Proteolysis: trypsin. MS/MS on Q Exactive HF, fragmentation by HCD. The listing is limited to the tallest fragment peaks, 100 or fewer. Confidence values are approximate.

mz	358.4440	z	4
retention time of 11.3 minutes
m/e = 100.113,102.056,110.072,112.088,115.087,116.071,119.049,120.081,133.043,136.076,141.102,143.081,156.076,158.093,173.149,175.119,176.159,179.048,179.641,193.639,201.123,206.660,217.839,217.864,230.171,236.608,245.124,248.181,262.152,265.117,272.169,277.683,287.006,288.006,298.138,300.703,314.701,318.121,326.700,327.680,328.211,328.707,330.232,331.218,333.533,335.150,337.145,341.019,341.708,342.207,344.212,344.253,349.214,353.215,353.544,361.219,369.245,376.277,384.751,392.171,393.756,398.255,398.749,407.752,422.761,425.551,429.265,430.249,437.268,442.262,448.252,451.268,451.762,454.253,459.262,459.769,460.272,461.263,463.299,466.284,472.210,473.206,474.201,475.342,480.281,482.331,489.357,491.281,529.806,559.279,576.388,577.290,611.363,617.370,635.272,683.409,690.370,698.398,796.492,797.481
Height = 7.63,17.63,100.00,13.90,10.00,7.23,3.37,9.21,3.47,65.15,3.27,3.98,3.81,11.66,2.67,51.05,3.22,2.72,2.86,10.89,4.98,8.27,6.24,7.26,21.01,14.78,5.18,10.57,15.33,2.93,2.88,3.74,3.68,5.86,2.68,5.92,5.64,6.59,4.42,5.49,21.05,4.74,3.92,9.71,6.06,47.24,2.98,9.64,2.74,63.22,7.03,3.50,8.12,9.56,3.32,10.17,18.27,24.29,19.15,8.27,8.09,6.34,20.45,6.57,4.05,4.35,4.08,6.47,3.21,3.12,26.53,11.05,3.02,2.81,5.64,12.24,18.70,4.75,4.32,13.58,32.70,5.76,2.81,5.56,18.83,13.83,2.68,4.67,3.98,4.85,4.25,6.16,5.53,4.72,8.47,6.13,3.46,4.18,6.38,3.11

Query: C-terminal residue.
Residue: arginine (R).

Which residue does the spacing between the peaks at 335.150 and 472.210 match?
A difference of 137.060 is observed; it matches histidine (H), residue mass 137.059.

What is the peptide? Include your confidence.
1. (tmt)-RPAEIYHC(cam)R | 99%

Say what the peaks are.
imm E = 102.06, imm H = 110.07, imm R-NH3 = 112.09, imm C(cam) = 133.04, imm Y = 136.08, y1-NH3 = 158.09, y1 = 175.12, b1^2+ = 193.64, cleaved tag = 230.17, y3^2+ = 236.61, b3^2+ = 277.68, int PAE = 298.14, y2-NH3 = 318.12, y2 = 335.15, b4^2+ = 342.21, b5^2+ = 398.75, y3 = 472.21, b6^2+ = 480.28, y4 = 635.27, b4 = 683.41, b5 = 796.49

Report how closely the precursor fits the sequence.
Calculated m/z 358.4436 implies an error of +1.2 ppm.

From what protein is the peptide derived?
Large ribosomal subunit protein uL22m (Mrpl22, P0C2C0), residues 63 to 71.

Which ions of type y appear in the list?
y1, y2, y3 and y4.

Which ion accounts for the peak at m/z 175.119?
The annotation at m/z 175.119 is y1, which stands for the last residue (R), charge 1+.